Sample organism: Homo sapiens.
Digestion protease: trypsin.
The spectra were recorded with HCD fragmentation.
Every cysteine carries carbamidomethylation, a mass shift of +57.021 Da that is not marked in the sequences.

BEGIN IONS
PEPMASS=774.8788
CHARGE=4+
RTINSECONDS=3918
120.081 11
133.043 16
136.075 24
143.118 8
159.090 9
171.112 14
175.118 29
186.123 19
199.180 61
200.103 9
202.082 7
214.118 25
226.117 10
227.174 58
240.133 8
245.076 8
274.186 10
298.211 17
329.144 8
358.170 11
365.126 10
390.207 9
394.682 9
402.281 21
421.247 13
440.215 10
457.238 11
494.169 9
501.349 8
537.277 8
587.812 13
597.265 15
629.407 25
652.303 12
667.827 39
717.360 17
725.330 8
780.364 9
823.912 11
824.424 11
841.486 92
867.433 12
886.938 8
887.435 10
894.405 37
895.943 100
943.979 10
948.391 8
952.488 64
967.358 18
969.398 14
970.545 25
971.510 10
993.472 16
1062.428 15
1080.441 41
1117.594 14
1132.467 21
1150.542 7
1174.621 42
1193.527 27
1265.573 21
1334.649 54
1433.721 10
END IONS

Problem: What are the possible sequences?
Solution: {"ILASSCCSSNILGSVNVCGFEPDQVKVR": 0.99}

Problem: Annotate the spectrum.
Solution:
175.118: y1+
274.186: y2+
402.281: y3+
501.349: y4+
629.407: y5+
841.486: y7+
421.247: y7++
1117.594: y9+
1174.621: y10+
587.812: y10++
1334.649: y11+
667.827: y11++
1433.721: y12+
717.360: y12++
823.912: y14++
867.433: y15++
895.943: y16++
952.488: y17++
227.174: b2+
298.211: b3+
1080.441: b10+
1193.527: b11+
886.938: y16-H2O++
887.435: y16-NH3++
943.979: y17-NH3++
948.391: b9-H2O+
1062.428: b10-H2O+
199.180: a2+
143.118: int. LG-CO
171.112: int. LG
186.123: int. VN-CO
202.082: int. SN
214.118: int. VN
358.170: int. GSVN
365.126: int. CGF
440.215: int. PDQV
494.169: int. CGFE
120.081: F immonium
133.043: C(cam) immonium

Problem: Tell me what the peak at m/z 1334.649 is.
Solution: m/z 1334.649 is y11+: the last 11 residues (CGFEPDQVKVR), charge 1+.